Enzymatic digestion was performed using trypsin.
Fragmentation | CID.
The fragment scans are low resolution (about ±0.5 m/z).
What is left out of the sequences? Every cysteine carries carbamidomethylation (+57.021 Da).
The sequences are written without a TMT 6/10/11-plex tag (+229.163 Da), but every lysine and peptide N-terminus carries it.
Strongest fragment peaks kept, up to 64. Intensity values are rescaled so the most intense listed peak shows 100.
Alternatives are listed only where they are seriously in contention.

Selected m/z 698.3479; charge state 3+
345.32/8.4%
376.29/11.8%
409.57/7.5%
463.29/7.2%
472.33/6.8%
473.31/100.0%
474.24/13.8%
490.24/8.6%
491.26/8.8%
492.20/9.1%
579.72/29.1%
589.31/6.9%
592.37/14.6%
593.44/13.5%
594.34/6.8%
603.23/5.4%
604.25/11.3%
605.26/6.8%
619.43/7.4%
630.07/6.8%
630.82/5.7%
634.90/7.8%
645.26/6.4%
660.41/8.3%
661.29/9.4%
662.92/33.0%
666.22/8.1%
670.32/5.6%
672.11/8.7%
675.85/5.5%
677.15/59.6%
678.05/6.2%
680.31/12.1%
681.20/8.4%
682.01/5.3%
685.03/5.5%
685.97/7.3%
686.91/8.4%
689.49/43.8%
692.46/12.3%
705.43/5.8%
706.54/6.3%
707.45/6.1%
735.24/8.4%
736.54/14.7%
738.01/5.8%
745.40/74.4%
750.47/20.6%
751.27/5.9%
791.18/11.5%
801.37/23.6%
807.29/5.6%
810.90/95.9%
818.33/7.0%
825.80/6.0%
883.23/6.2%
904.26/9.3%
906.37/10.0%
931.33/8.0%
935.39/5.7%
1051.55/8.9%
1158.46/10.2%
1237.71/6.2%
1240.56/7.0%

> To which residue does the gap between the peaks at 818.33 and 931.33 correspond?
The gap comes to 113.00. The residue that fits is leucine or isoleucine (L/I), residue mass 113.08.

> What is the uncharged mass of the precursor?
Mass (neutral) 2092.022 Da, computed as (m/z − 1.00728) × 3.

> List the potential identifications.
CDPSEINISDEMPK (confident)

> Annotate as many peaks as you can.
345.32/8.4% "b(4)^2+"
376.29/11.8% "y(1)"
409.57/7.5% "unknown"
463.29/7.2% "unknown"
472.33/6.8% "unknown"
473.31/100.0% "y(2)"
474.24/13.8% "y(2) isotope"
490.24/8.6% "unknown"
491.26/8.8% "unknown"
492.20/9.1% "unknown"
579.72/29.1% "b(8)^2+"
589.31/6.9% "unknown"
592.37/14.6% "unknown"
593.44/13.5% "unknown"
594.34/6.8% "unknown"
603.23/5.4% "unknown"
604.25/11.3% "y(3)"
605.26/6.8% "unknown"
619.43/7.4% "unknown"
630.07/6.8% "unknown"
630.82/5.7% "unknown"
634.90/7.8% "unknown"
645.26/6.4% "unknown"
660.41/8.3% "unknown"
661.29/9.4% "a(4)"
662.92/33.0% "unknown"
666.22/8.1% "unknown"
670.32/5.6% "unknown"
672.11/8.7% "unknown"
675.85/5.5% "unknown"
677.15/59.6% "unknown"
678.05/6.2% "unknown"
680.31/12.1% "unknown"
681.20/8.4% "unknown"
682.01/5.3% "unknown"
685.03/5.5% "unknown"
685.97/7.3% "unknown"
686.91/8.4% "unknown"
689.49/43.8% "b(4)"
692.46/12.3% "p-18^3+"
705.43/5.8% "unknown"
706.54/6.3% "unknown"
707.45/6.1% "unknown"
735.24/8.4% "unknown"
736.54/14.7% "b(11)-18^2+"
738.01/5.8% "unknown"
745.40/74.4% "b(11)^2+"
750.47/20.6% "unknown"
751.27/5.9% "unknown"
791.18/11.5% "unknown"
801.37/23.6% "unknown"
807.29/5.6% "unknown"
810.90/95.9% "b(12)^2+"
818.33/7.0% "b(5)"
825.80/6.0% "unknown"
883.23/6.2% "unknown"
904.26/9.3% "unknown"
906.37/10.0% "unknown"
931.33/8.0% "b(6)"
935.39/5.7% "y(6)"
1051.55/8.9% "unknown"
1158.46/10.2% "b(8)"
1237.71/6.2% "unknown"
1240.56/7.0% "unknown"

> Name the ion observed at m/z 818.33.
Identity of m/z 818.33: b(5) - the first 5 residues (CDPSE), charge 1+.

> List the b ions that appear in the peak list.
b4, b5, b6, b8, b11 and b12.